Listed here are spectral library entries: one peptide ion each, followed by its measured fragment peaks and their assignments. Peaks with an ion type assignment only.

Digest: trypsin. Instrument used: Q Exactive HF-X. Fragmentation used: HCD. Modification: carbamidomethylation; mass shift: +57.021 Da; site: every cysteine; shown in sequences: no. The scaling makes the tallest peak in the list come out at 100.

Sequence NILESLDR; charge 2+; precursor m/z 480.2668
175.122	16	y1
183.115	11	int SL-H2O
199.183	11	int IL-CO
200.142	100	a2
201.127	2	int SL
211.110	2	b2-NH3
215.142	2	int LE-CO
227.178	4	int IL
228.137	25	b2
243.138	4	int LE
273.122	2	y2-NH3
290.151	2	y2
341.222	7	b3
403.236	2	y3
490.269	19	y4
601.302	5	y5-H2O
619.312	31	y5
732.398	87	y6
845.487	2	y7
Confidence: confident

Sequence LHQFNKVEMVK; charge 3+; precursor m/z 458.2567
101.073	43	imm Q
102.057	11	imm E
110.073	54	imm H
120.083	13	imm F
129.104	100	y1-H2O
130.088	59	y1-NH3
147.115	76	y1
223.158	30	a2
246.185	30	y2
251.154	92	b2
360.162	14	int VEM
376.202	12	b6-NH3++
377.229	22	y3
379.214	28	b3
420.562	61	y10+++
488.260	15	y4-H2O
506.271	45	y4
526.289	11	b4
552.807	24	y9-H2O++
553.300	48	y9-NH3++
561.807	13	y9++
605.341	41	y5
630.343	32	y10++
640.325	11	b5
Confidence: confident

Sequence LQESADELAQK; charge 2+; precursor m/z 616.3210
101.073	6	imm Q
129.104	17	y1-H2O
130.088	11	y1-NH3
147.115	26	y1
214.157	9	a2
225.126	35	b2-NH3
242.153	90	b2
258.147	11	y2-NH3
275.176	11	y2
314.175	7	int ELA
346.213	24	y3
371.199	15	b3
459.295	13	y4
550.772	28	y10-H2O++
588.344	13	y5
607.804	9	parent-NH3++
703.371	17	y6
774.411	18	y7
861.444	47	y8
972.476	22	y9-H2O
990.487	100	y9
1101.519	16	y10-NH3
Confidence: confident

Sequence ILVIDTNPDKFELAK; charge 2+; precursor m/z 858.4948
120.083	8	imm F
129.104	17	y1-H2O
130.088	8	y1-NH3
147.115	21	y1
185.167	25	int LV-CO
199.183	46	a2
213.163	17	int LV
218.153	20	y2
227.178	100	b2
326.248	52	b3
328.191	8	int VID
331.237	11	y3
695.874	22	y12++
730.388	9	int PDKFEL
745.410	34	y13++
801.949	12	y14++
1162.625	18	y10
1277.652	34	y11
1390.739	28	y12
1489.799	14	y13
Confidence: confident

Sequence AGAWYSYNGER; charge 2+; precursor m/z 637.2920
101.073	3	a2
129.068	11	b2
136.078	8	imm Y
159.094	90	imm W
175.121	11	y1
200.106	13	b3
230.132	8	int AW-CO
258.128	13	int AW
315.150	6	int GAW
322.159	10	int WY-CO
350.152	4	int WY
358.192	20	a4
361.192	5	y3
363.169	4	y6++
386.187	14	b4
458.205	2	y4-NH3
475.232	10	y4
521.260	4	a5
529.230	7	y8-NH3++
549.253	5	b5
708.306	2	y6-NH3
725.331	83	y6
870.384	4	y7-H2O
871.369	4	y7-NH3
888.396	100	y7
1057.459	2	y8-NH3
1074.478	15	y8
1145.513	2	y9
Confidence: confident

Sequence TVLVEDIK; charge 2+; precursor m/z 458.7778
102.057	2	imm E
129.104	14	y1-H2O
130.088	7	y1-NH3
147.115	12	y1
173.131	100	a2
183.115	1	b2-H2O
185.167	5	int VL-CO
201.126	24	b2
213.163	6	int VL
260.200	11	y2
314.211	2	b3
344.149	3	int VED
375.228	3	y3
486.267	2	y4-H2O
504.272	6	y4
542.323	2	b5
603.343	9	y5
716.429	29	y6
Confidence: confident